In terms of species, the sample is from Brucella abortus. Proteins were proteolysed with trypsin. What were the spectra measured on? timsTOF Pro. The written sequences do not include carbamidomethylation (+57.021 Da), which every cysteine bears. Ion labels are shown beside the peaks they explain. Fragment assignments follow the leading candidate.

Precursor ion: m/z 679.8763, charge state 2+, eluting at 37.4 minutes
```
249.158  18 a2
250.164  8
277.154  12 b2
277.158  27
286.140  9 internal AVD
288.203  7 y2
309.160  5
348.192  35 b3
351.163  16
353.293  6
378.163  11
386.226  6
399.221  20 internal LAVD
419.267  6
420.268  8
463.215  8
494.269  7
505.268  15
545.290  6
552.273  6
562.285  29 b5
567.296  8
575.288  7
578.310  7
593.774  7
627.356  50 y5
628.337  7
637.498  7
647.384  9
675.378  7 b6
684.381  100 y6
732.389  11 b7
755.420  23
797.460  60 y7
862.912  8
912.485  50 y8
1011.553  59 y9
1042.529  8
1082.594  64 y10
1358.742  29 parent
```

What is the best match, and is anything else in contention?
1. YLAVDLGPQNIR | almost certain, 99%

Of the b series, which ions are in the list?
b2, b3, b5, b6 and b7.

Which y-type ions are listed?
y2, y5, y6, y7, y8, y9 and y10.